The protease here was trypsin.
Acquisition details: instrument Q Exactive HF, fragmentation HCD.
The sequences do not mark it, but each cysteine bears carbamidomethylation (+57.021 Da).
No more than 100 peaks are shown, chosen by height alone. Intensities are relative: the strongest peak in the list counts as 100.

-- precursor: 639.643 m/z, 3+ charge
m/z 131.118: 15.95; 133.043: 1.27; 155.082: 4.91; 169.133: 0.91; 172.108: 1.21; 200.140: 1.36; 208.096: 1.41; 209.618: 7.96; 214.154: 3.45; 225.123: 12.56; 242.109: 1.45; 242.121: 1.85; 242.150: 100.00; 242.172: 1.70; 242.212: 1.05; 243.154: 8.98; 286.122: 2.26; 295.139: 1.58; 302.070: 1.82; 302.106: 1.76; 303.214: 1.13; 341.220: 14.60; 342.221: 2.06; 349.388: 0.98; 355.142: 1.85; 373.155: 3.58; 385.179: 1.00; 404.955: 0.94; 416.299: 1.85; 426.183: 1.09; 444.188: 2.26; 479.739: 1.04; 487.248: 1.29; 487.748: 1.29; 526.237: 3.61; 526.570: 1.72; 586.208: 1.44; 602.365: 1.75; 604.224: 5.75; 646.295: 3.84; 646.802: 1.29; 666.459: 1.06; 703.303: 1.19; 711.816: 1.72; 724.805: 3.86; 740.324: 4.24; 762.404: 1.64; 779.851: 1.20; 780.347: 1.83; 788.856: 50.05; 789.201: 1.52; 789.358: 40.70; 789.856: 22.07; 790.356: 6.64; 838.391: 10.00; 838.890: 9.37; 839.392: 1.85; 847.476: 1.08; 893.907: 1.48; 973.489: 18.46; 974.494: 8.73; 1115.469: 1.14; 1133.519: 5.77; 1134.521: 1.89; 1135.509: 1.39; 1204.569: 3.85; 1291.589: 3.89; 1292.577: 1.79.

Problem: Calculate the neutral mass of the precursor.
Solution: Taking the proton mass 1.00728 off the m/z and then multiplying by 3 gives 1915.907 Da.

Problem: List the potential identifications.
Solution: LQVPGMSACPNCGELRK
Certainty: very strong, 99%

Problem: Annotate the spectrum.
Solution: 133.04: C(cam) immonium; 155.08: int PG; 200.14: y3-NH3++; 214.15: a2; 225.12: b2-NH3; 242.15: b2; 243.15: b2 13C; 286.12: int PGM; 303.21: y2; 341.22: b3; 342.22: b3 13C; 373.16: int PGMS; 416.30: y3; 444.19: int PGMSA; 487.25: y8++; 487.75: y8++ 13C; 526.24: y14+++; 526.57: y14+++ 13C; 602.37: y5; 604.22: int PGMSAC; 646.30: y11++; 646.80: y11++ 13C; 703.30: y12-NH3++; 711.82: y12++; 740.32: y13++; 779.85: y14-H2O++; 780.35: y14-NH3++; 788.86: y14++; 789.36: y14++ 13C; 789.86: y14++ 13C2; 790.36: y14++ 13C3; 838.39: y15++; 838.89: y15++ 13C; 839.39: y15++ 13C2; 893.91: y16-NH3++; 973.49: y8; 974.49: y8 13C; 1133.52: y9; 1134.52: y9 13C; 1291.59: y11